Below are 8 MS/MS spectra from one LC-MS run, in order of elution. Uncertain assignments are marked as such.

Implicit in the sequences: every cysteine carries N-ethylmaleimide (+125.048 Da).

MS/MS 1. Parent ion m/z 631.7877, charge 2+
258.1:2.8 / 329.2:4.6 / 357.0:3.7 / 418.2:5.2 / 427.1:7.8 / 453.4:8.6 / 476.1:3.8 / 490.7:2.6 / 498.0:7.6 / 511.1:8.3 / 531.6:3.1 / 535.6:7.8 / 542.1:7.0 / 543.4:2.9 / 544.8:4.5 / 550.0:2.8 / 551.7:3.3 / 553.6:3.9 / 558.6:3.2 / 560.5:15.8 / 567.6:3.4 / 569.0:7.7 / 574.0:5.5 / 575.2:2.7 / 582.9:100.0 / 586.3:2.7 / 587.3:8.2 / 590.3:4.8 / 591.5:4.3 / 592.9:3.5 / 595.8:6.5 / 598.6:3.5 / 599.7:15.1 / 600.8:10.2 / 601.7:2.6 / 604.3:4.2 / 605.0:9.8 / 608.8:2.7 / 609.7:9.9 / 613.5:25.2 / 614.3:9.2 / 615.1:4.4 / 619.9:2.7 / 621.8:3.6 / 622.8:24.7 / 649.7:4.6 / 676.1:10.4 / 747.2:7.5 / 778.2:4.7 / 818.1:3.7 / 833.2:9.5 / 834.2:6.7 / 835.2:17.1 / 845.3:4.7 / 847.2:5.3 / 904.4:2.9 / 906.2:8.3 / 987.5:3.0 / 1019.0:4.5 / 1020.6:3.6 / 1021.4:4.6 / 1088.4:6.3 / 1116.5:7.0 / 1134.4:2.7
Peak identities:
- 622.8: precursor-NH3²⁺
- 833.2: y7
- 427.1: y3
- 542.1: y4
- 357.0: b4
- 904.4: y8
Leading candidate: AAVDAGYADHDR picked at isotope +2
Match probability: 60%
Other contenders: LENKEDPM[Oxidation]DR, probability 10%
The fragments do not clearly separate these candidates.

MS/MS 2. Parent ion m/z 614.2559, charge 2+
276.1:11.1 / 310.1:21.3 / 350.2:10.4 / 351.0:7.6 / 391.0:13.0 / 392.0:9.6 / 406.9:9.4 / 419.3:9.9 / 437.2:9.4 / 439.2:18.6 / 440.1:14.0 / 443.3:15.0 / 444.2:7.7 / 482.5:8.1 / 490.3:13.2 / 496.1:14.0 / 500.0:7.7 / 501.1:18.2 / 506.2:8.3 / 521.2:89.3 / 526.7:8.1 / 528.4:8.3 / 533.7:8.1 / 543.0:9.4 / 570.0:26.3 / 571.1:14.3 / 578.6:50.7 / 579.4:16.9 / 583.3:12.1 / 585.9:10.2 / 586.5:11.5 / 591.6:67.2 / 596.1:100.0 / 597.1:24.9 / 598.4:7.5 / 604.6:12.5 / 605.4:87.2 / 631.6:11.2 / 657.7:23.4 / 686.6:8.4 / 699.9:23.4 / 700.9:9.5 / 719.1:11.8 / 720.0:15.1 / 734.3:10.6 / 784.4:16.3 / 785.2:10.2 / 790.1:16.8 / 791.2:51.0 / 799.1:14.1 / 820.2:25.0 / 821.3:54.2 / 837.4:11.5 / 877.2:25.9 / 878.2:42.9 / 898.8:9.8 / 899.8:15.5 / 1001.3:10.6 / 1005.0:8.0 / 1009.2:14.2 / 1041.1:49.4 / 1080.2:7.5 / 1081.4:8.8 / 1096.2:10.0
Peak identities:
- 521.2: y8²⁺
- 605.4: precursor-NH3²⁺
- 578.6: y9²⁺
- 570.0: y4
- 877.2: y7
- 310.1: y2
- 439.2: y3
- 790.1: y6
- 604.6: precursor-H2O²⁺
- 350.2: b3
- 437.2: b4
- 1080.2: b9
Leading candidate: ADYSGYMEYK picked at isotope +1
Match probability: 99%
Molecular formula: C55H75N11O19S
Matched intensity: 29%
Backbone bonds with an ion: 8 of 9
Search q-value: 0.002
Order not shown by the fragments: G5-Y6

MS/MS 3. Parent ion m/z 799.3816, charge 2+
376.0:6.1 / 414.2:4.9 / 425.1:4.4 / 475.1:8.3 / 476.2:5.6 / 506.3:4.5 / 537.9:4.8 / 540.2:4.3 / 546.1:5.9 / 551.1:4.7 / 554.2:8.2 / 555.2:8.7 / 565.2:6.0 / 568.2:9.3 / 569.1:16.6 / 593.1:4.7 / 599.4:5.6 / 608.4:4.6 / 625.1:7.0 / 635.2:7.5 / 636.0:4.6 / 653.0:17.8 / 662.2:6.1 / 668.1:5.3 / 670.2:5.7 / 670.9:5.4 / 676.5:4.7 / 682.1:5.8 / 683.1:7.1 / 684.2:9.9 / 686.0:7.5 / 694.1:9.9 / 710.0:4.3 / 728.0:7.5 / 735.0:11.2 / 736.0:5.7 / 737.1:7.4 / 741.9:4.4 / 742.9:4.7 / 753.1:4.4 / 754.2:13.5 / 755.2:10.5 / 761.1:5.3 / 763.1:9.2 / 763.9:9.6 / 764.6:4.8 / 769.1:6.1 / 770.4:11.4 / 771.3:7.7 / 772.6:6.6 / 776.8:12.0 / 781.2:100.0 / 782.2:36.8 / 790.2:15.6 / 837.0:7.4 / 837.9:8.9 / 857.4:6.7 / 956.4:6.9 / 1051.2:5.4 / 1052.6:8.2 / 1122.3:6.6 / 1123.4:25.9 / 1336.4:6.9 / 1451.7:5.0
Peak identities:
- 475.1: b4
- 635.2: y6
- 1336.4: b13
- 1122.3: y11
- 376.0: b3
- 546.1: b5
- 741.9: y14²⁺
Leading candidate: NFNVADVTTTTDGNK picked at isotope +1
Match probability: 65%

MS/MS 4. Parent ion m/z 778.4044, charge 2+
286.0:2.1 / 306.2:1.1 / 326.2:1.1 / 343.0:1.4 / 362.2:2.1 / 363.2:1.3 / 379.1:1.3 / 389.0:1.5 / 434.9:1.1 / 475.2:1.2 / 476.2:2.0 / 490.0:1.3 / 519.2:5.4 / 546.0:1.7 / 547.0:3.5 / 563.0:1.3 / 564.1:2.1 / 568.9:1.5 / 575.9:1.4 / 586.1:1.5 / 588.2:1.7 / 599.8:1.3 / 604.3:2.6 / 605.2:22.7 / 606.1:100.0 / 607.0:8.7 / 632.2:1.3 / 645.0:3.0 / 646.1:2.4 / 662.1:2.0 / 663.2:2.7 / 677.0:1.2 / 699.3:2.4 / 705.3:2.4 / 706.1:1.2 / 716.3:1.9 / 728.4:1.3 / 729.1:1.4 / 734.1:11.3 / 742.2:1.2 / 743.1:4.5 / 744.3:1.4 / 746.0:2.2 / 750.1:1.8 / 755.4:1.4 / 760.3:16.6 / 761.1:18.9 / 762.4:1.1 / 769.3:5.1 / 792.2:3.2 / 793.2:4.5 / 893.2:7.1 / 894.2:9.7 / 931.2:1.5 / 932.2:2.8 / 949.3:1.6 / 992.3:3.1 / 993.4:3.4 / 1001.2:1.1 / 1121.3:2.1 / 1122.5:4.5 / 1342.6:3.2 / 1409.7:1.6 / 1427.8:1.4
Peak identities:
- 606.1: y6
- 607.0: y6 iso1
- 893.2: y9
- 519.2: y5
- 792.2: y8
- 992.3: y10
- 645.0: b6-NH3
- 932.2: b9-NH3
- 705.3: y7
- 746.0: b7-NH3
- 1121.3: y11
- 662.1: b6
Leading candidate: VNGYEVTSVSGTTIK picked at isotope +1
Match probability: 98%
Molecular formula: C67H111N17O25
Matched intensity: 45%
Backbone bonds with an ion: 7 of 14
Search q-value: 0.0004
Order not shown by the fragments: V1-Y4, G11-K15

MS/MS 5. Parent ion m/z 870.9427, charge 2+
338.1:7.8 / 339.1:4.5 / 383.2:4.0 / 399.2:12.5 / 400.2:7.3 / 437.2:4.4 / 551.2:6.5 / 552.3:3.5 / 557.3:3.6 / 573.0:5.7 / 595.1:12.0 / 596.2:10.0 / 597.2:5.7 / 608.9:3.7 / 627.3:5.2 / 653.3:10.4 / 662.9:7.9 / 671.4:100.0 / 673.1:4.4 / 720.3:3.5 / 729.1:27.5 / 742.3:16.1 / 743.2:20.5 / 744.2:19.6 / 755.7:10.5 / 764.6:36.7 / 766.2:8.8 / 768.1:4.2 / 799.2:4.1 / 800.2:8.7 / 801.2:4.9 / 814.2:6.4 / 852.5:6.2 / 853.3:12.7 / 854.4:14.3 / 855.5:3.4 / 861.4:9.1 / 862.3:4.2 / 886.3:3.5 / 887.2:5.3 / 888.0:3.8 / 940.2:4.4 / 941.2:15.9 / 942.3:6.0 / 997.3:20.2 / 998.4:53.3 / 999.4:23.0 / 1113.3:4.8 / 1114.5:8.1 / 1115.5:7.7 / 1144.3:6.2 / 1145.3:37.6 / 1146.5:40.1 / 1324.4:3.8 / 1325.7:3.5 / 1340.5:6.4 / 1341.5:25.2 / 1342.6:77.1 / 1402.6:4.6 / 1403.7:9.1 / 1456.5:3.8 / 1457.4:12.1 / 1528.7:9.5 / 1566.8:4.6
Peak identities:
- 671.4: y12²⁺
- 998.4: y9
- 1145.3: y10
- 764.6: y14²⁺
- 729.1: y13²⁺
- 1341.5: y12
- 999.4: y9 iso1
- 742.3: b7
- 941.2: y8
- 854.4: y7
- 399.2: b4
- 595.1: b6
- 653.3: y5
- 861.4: precursor-H2O²⁺
- 338.1: y2
- 942.3: y8 iso1
- 1402.6: b14
- 437.2: y3
- 799.2: b8
- 1324.4: y12-NH3
- 1456.5: y13
- 886.3: b9
- 855.5: y7 iso1
Leading candidate: IVADPVFGSSNTN[Deamidated]VYR picked at isotope +1
Match probability: 80%
Other contenders: IVADPVFGSSN[Deamidated]TNVYR picked at isotope +1, probability 10%

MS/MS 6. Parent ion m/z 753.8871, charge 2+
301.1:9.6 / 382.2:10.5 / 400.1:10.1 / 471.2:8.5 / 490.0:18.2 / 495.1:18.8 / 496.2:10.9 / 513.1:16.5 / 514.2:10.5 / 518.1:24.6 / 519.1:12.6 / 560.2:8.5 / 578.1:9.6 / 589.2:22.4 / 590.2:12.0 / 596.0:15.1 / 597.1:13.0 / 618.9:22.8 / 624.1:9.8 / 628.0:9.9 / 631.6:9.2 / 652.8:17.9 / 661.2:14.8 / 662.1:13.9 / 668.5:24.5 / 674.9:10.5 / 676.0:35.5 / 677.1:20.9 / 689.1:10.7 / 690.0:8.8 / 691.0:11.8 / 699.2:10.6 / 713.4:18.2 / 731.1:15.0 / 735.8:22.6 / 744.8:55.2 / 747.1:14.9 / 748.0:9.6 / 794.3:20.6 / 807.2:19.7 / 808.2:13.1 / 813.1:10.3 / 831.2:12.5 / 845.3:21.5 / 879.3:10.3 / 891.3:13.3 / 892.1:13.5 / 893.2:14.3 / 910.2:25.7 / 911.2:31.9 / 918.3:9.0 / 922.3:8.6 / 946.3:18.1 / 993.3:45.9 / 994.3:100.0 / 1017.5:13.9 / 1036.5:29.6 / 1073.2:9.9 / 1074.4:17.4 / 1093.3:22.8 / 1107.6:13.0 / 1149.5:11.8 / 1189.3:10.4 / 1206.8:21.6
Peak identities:
- 993.3: y9
- 518.1: y4
- 589.2: y5
- 807.2: y7
- 495.1: b5-H2O
- 513.1: b5
- 661.2: y12²⁺
- 808.2: y7 iso1
- 699.2: b7
- 400.1: b4
Leading candidate: AINTIDAMSATIER picked at isotope +1
Match probability: 99%
Molecular formula: C62H108N18O23S
Matched intensity: 17%
Backbone bonds with an ion: 6 of 13
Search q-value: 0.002
Order not shown by the fragments: A1-I2, N3-T4, D6-A7, M8-S9, T11-R14

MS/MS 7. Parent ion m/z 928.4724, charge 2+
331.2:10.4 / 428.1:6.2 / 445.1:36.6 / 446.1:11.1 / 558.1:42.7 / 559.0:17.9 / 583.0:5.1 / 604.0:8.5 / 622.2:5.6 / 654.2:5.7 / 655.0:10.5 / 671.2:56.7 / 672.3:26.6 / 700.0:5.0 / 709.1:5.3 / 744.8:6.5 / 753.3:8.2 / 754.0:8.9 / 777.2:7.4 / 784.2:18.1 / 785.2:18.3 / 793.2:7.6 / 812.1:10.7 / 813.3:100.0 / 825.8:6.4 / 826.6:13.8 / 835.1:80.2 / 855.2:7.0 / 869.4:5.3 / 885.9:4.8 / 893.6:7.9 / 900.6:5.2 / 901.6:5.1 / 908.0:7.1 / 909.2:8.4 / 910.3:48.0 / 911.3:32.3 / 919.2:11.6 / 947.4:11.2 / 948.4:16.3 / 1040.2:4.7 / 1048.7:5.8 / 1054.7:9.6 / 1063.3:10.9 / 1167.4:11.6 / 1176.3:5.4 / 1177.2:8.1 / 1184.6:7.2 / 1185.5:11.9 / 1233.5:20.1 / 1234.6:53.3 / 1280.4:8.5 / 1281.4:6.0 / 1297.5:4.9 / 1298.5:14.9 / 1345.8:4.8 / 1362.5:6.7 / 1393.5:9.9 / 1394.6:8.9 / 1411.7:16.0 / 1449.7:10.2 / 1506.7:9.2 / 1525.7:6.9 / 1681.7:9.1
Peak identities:
- 835.1: y15²⁺
- 671.2: y6
- 1234.6: y11
- 558.1: y5
- 445.1: y4
- 672.3: y6 iso1
- 784.2: y7
- 559.0: y5 iso1
- 1411.7: b13
- 1298.5: b12
- 1185.5: b11
- 919.2: precursor-H2O²⁺
- 1167.4: b11-H2O
- 947.4: y8
- 446.1: y4 iso1
- 331.2: y3
- 1449.7: y13
- 1393.5: b13-H2O
- 1506.7: y14
- 1681.7: b16
- 754.0: y14²⁺
- 1394.6: b13-H2O iso1
- 1280.4: b12-H2O
- 604.0: b6-H2O
- 909.2: b9
- 777.2: b8-NH3
- 1525.7: b14
- 1362.5: y12
- 744.8: y14-H2O²⁺
- 428.1: y4-NH3
- 654.2: y6-NH3
- 622.2: b6
Leading candidate: VSYGSQGN[Deamidated]DYLLLNGVR
Match probability: 85%
Molecular formula: C81H126N22O28
Matched intensity: 57%
Backbone bonds with an ion: 12 of 16
Order not shown by the fragments: V1-S2, G7-D9, G15-V16

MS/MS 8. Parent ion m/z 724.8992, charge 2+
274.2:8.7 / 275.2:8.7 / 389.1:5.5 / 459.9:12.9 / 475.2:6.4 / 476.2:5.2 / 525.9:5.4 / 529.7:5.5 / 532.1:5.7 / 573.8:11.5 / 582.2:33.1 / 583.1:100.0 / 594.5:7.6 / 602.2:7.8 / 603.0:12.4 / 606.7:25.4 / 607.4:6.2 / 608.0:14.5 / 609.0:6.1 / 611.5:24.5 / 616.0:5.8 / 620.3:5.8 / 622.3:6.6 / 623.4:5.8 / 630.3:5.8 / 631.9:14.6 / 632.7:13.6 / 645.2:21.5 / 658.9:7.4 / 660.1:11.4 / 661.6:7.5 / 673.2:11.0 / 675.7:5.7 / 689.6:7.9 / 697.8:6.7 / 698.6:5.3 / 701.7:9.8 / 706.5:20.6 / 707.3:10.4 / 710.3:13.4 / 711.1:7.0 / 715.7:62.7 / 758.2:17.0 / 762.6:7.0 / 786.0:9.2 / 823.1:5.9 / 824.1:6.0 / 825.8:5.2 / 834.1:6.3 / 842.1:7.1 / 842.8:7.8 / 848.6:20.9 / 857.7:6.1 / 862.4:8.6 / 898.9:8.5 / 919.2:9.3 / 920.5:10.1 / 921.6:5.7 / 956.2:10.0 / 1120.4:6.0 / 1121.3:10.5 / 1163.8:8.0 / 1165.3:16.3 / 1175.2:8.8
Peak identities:
- 583.1: b6-NH3
- 582.2: b6-H2O
- 710.3: b7-H2O
- 459.9: y4
- 919.2: y8
- 274.2: y2
- 1120.4: y10
- 823.1: b8-H2O
- 389.1: y3
Leading candidate: LLTNSAQIFADVR picked at isotope +1
Match probability: 99%
Molecular formula: C64H106N18O20
Matched intensity: 25%
Backbone bonds with an ion: 5 of 12
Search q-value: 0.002
Order not shown by the fragments: L1-T3, N4-S5, A6-F9, V12-R13

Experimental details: Enzyme used for proteolysis: trypsin. Acquisition details: instrument Orbitrap Fusion Lumos, fragmentation CID. Expect fragment mass errors of up to 0.5 m/z.